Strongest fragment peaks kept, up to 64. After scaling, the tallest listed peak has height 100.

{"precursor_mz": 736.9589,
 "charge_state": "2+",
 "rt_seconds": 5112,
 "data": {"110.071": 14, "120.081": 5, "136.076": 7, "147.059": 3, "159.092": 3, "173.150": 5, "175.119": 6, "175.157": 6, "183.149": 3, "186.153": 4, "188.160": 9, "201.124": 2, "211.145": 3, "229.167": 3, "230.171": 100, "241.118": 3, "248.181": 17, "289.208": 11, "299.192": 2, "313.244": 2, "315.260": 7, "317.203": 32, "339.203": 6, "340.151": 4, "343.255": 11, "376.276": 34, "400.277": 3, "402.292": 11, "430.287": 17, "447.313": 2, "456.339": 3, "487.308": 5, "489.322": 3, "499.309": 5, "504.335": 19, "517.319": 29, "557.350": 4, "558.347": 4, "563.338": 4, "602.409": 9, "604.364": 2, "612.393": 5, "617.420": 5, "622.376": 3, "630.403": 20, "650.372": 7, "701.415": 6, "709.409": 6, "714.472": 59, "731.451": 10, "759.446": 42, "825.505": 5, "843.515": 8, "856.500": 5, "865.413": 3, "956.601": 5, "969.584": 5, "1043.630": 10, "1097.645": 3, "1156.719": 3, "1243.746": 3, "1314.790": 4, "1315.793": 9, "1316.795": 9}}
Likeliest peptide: (+229.16)-SISLEPLQK(+229.16) (almost certain)
Calculated monoisotopic mass: 1471.9016 Da
Mass error: +1.1 ppm
Bonds covered: 8 of 8
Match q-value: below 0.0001
From protein: Ribosomal biogenesis factor (RBIS, Q8N0T1)
Residues: 67-75
Protein's organism: Homo sapiens
Neutral mass: 1471.903 Da
Order taken from the database: none
Ion assignments: 183.15 int PL-CO; 201.12 int IS; 211.15 int PL; 230.17 tag ion; 289.21 a1; 317.20 b1; 339.20 int PLQ; 376.28 y1; 402.29 a2; 430.29 b2; 487.31 y2-NH3; 489.32 a3; 499.31 b3-H2O; 504.34 y2; 517.32 b3; 602.41 a4; 612.39 b4-H2O; 617.42 y3; 630.40 b4; 714.47 y4; 731.45 a5; 759.45 b5; 825.51 y5-H2O; 843.52 y5; 856.50 b6; 956.60 y6; 969.58 b7; 1043.63 y7; 1097.65 b8; 1156.72 y8

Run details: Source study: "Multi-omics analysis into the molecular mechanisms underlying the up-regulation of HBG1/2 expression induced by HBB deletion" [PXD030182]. organism=Homo sapiens. The proteins had been digested by trypsin. The measurements used LTQ Orbitrap as the mass spectrometer and HCD for fragmentation.